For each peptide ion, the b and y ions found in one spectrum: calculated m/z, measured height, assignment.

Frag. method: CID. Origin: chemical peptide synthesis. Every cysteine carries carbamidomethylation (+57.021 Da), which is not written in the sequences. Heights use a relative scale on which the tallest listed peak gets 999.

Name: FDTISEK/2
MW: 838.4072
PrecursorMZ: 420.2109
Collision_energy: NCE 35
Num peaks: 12
147.1128 30 y1
263.1026 430 b2
276.1554 30 y2
346.6767 30 y6^2
363.1874 230 y3
364.1503 140 b3
476.2715 130 y4
477.2344 60 b4
564.2664 10 b5
577.3192 999 y5
692.3461 280 y6
693.3090 140 b6

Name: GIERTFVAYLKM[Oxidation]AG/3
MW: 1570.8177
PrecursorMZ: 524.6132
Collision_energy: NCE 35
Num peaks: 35
171.1128 27 b2
211.6070 40 y4^2
228.6319 27 b4^2
268.1490 93 y5^2
279.1557 27 b5^2
294.1118 67 y3
300.1554 53 b3
349.6807 546 y6^2
352.6899 146 b6^2
385.1993 493 y7^2
402.2242 413 b7^2
422.2068 999 y4
434.7335 240 y8^2
437.7427 706 b8^2
456.2565 133 b4
508.2677 386 y9^2
519.2744 40 b9^2
535.2908 733 y5
557.3042 53 b5
558.7916 40 y10^2
575.8164 919 b10^2
636.8421 67 y11^2
639.8639 213 b11^2
698.3542 746 y6
701.3634 373 y12^2
704.3726 133 b6
713.3816 813 b12^2
748.9001 533 b13^2
757.9054 40 y13^2
769.3913 426 y7
803.4410 386 b7
868.4597 67 y8
874.4781 320 b8
1037.5415 93 b9
1150.6255 13 b10

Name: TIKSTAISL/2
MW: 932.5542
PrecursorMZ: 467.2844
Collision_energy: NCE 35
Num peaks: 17
215.1390 210 b2
215.6366 30 b4^2
219.1339 679 y2
332.2180 90 y3
343.2340 30 b3
358.2211 60 b7^2
360.2185 20 y7^2
401.7371 500 b8^2
403.2551 50 y4
430.2660 20 b4
504.3028 20 y5
531.3137 40 b5
591.3348 50 y6
602.3508 120 b6
715.4349 999 b7
719.4298 629 y7
802.4669 280 b8

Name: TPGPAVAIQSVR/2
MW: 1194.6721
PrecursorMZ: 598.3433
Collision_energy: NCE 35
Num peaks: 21
175.1190 10 y1
199.1077 40 b2
256.1292 30 b3
274.1874 30 y2
361.2194 130 y3
422.2560 60 y8^2
424.2191 20 b5
470.7823 250 y9^2
489.2780 220 y4
499.2931 380 y10^2
523.2875 80 b6
547.8195 619 y11^2
602.3621 190 y5
673.3992 999 y6
707.4086 30 b8
772.4676 350 y7
835.4672 20 b9
843.5047 120 y8
940.5574 210 y9
997.5789 350 y10
1021.5677 20 b11

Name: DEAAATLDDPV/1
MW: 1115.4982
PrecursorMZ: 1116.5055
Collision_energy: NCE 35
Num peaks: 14
387.1510 20 b4
445.1929 50 y4
458.1881 70 b5
558.2770 40 y5
559.2358 120 b6
659.3246 160 y6
672.3199 240 b7
730.3618 90 y7
787.3469 210 b8
801.3989 70 y8
872.4360 50 y9
902.3738 999 b9
999.4266 50 b10
1001.4786 20 y10

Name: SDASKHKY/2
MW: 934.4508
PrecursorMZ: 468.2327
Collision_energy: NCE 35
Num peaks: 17
182.0812 100 y1
203.0663 110 b2
274.1034 40 b3
288.1686 10 y4^2
310.1761 210 y2
331.6847 20 y5^2
361.1354 20 b4
367.2032 789 y6^2
377.6957 999 b7^2
424.7167 200 y7^2
447.2350 190 y3
489.2303 80 b5
575.3300 50 y4
626.2892 50 b6
662.3621 70 y5
733.3992 50 y6
754.3842 70 b7

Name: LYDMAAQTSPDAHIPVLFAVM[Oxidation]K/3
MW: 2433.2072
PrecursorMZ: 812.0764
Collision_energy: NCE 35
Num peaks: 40
277.1547 50 b2
294.1482 20 y2
392.1816 200 b3
393.2166 50 y3
460.7673 60 y8^2
464.2537 20 y4
517.3094 20 y9^2
523.2221 40 b4
585.8388 20 y10^2
594.2592 130 b5
611.3221 30 y5
621.3574 170 y11^2
665.2963 170 b6
678.8708 30 y12^2
701.3088 130 b13^2
724.4062 120 y6
727.3972 460 y13^2
757.8508 240 b14^2
770.9133 599 y14^2
793.3549 390 b7
821.4371 280 y15^2
823.4746 20 y7
885.4664 350 y16^2
894.4026 130 b8
912.4535 60 b17^2
920.5274 999 y8
956.5035 480 y18^2
981.4346 120 b9
985.9877 20 b18^2
1022.0237 230 y19^2
1033.6115 80 y9
1071.0404 70 b20^2
1078.4874 20 b10
1079.5372 849 y20^2
1144.5581 30 b21^2
1161.0688 40 y21^2
1170.6704 10 y10
1193.5143 40 b11
1401.6104 10 b13
1514.6945 20 b14